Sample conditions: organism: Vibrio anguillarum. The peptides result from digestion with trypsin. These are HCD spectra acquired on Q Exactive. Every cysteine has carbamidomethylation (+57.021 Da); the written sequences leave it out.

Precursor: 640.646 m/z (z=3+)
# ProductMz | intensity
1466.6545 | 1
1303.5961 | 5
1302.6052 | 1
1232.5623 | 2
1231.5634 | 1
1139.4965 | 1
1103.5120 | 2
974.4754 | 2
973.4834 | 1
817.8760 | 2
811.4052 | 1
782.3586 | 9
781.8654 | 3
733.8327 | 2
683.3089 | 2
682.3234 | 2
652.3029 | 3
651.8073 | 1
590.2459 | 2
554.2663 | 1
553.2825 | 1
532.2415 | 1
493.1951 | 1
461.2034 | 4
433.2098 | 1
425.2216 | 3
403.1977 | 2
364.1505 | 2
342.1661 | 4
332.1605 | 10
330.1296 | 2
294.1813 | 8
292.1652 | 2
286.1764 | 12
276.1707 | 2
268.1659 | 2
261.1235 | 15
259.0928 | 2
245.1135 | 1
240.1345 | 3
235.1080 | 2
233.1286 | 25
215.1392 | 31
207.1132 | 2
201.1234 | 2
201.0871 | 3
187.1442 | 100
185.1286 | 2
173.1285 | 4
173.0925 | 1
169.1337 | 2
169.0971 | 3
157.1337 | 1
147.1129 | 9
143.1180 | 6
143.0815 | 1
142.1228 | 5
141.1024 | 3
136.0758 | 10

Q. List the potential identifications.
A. TLAAPYAEEYKEQ[Deamidated]MFK 0.95

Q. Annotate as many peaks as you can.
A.
mz,ion
136.08,imm Y
141.10,int(AP-CO)
143.08,int(AA)
147.11,y1
157.13,int(LA-CO)
169.10,int(AP)
173.09,int(AE-CO)
185.13,int(LA)
187.14,a2
201.09,int(AE)
207.11,int(YA-CO)
215.14,b2
233.13,int(PY-CO)
235.11,int(YA)
240.13,int(AAP)
259.09,int(EE)
261.12,int(PY)
268.17,b3-H2O
276.17,y2-H2O
286.18,b3
292.17,int(YK)
294.18,y2
330.13,int(AEE)
332.16,int(APY)
364.15,int(YAE)
403.20,int(AAPY)
425.22,y3
461.20,int(PYAE)
493.20,int(YAEE)
554.27,y4
590.25,int(PYAEE)
652.30,y10 2+
683.31,y5
733.83,y11 2+
782.36,y12 2+
811.41,y6
817.88,y13 2+
974.48,y7
1103.51,y8
1232.56,y9
1303.60,y10
1466.65,y11

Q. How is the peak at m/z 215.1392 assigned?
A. The signal at m/z 215.1392 is annotated b2: the first 2 residues (TL), charge 1+.

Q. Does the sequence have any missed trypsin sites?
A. The chain stayed uncut after K11, which makes 1.